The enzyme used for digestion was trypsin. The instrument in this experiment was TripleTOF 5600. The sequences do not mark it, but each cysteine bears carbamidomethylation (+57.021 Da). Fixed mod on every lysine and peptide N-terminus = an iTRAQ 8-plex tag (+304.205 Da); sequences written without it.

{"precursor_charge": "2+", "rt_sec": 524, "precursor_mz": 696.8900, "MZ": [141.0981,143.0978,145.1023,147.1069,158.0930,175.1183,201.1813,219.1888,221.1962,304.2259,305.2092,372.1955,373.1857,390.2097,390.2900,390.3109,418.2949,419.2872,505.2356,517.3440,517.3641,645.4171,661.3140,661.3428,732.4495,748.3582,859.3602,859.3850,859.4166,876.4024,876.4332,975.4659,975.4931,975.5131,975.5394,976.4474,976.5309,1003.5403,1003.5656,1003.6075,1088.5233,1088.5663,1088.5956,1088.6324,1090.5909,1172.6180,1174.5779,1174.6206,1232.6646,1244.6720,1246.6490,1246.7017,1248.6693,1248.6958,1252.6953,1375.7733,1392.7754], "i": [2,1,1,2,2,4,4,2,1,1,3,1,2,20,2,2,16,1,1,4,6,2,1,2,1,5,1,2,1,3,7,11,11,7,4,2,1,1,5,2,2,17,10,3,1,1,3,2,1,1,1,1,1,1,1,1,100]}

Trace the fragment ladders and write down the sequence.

The precursor, m/z 696.8900 with charge state 2+, has neutral mass 1391.765 Da.

y ladder from the C-terminus, baseline water + proton = 19.018:
y1 175.1183: +156.1005 = R
y? 390.2097: +215.0914 = a gap that may be N + T, or Q + S (this step gives no order)
y? 505.2356: +115.0259 = D
y? 661.3140: +156.0784 = a gap that may be G + V (this step gives no order)
y? 748.3582: +87.0442 = S
y? 876.4024: +128.0442 = Q
Going from the last y ion to the whole peptide (MH+): 516.37 = a gap that may be L/I + V, after taking off the terminal +304.21 (this step gives no order)

b ions, from the N-terminus, starting at a proton (1.007):
b1 418.2949: +417.2876 = L/I with the terminal +304.21
b2 517.3641: +99.0692 = V
b3 645.4171: +128.0530 = Q
b4 732.4495: +87.0324 = S
b? 1003.5656: +271.1161 = a gap that may be D + R (this step gives no order)
b? 1090.5909: +87.0253 = S
Taking water and the last b ion from MH+ leaves 284.17 = a gap that may be Q + R (this step gives no order)

Across the two ladders, b 1090.5909 to the complement of y 175.1183: 128.07 = a gap that may be Q, or A + G (this step gives no order)

The steps fix LVQS<gap 156.0784>DS<gap 128.07>R, where a mass stands for residues that they leave open. Any L could be I.

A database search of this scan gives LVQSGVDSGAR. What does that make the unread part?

The gap of 156.0784 is GV, calculated 156.090.
The gap of 128.07 is GA, calculated 128.059.
The whole peptide comes to 1391.768 Da, against 1391.765 measured.

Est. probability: 99%
Annotated peaks: 175.1183 y1 | 390.2097 y4 | 505.2356 y5 | 661.3140 y7 | 748.3582 y8 | 876.4024 y9 | 975.4931 y10 | 418.2949 b1 | 517.3641 b2 | 645.4171 b3 | 732.4495 b4 | 1003.5656 b7 | 1090.5909 b8 | 158.0930 y1-NH3 | 372.1955 y4-H2O | 373.1857 y4-NH3 | 859.3850 y9-NH3 | 1392.7754 precursor | 305.2092 intact tag